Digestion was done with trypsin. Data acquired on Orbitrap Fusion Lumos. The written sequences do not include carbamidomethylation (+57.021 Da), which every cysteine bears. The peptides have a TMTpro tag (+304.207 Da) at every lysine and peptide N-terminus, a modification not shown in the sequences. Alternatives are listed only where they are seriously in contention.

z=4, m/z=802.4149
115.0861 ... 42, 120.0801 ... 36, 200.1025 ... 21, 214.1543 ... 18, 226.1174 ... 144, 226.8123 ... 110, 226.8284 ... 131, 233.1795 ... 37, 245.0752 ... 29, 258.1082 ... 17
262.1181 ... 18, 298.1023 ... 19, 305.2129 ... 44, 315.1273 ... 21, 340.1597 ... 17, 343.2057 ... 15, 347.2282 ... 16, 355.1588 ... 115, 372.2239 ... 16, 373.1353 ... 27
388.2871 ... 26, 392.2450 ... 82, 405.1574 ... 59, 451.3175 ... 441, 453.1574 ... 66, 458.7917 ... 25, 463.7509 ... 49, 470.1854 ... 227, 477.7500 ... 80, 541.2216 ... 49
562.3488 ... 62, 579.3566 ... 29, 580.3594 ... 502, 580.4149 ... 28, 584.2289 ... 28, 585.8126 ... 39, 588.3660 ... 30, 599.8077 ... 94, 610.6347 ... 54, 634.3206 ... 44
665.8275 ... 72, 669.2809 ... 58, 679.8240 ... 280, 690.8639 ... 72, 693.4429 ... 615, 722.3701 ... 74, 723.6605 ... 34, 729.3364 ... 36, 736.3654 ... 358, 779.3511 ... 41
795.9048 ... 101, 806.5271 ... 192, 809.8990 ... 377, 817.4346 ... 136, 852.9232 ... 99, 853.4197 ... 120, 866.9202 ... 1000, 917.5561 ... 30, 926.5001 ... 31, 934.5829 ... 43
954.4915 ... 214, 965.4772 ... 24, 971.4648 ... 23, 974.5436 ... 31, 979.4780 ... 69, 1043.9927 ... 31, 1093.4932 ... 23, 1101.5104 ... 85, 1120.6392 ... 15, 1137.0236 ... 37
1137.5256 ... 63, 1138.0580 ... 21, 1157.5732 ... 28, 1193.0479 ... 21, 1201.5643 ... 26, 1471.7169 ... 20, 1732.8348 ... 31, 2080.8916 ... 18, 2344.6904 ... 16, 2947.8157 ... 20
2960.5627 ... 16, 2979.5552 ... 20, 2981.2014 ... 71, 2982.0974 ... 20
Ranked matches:
- SPVNDHPFCLFNPQEDAQILEK	almost certain
PTMs: only the fixed ones
Monoisotopic mass: 3205.6363 Da
Error: -1.8 ppm
Intensity explained: 77%
Cleavages seen: 17 of 21
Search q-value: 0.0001
Order taken from the database: P2-V3, N4-D5, P7-F8, P13-Q14
Fragment annotation: 120.0801 -> Imm-F, 200.1025 -> AQ internal, 226.1174 -> PQ internal, 245.0752 -> ED internal, 258.1082 -> QE internal, 262.1181 -> FN internal, 305.2129 -> cleaved tag, 315.1273 -> DAQ internal, 340.1597 -> NPQ internal, 347.2282 -> y3^2+, 355.1588 -> PQE internal, 373.1353 -> QED internal, 392.2450 -> b1, 405.1574 -> PFC internal, 451.3175 -> y1, 458.7917 -> y5-18^2+, 470.1854 -> PQED internal, 477.7500 -> b6^2+, 541.2216 -> PQEDA internal, 562.3488 -> y2-18, 580.3594 -> y2, 588.3660 -> b3, 599.8077 -> b8^2+, 669.2809 -> PQEDAQ internal, 679.8240 -> b9^2+, 693.4429 -> y3, 736.3654 -> b10^2+, 779.3511 -> PFCLFN internal, 806.5271 -> y4, 809.8990 -> b11^2+, 817.4346 -> b5, 866.9202 -> b12^2+, 917.5561 -> y5-17, 926.5001 -> a6, 934.5829 -> y5, 954.4915 -> b6, 979.4780 -> b14^2+, 1043.9927 -> b15^2+, 1101.5104 -> b16^2+, 1120.6392 -> y7, 1137.0236 -> b17^2+, 1137.5256 -> b17^2+ M+1, 1471.7169 -> b10, 1732.8348 -> b12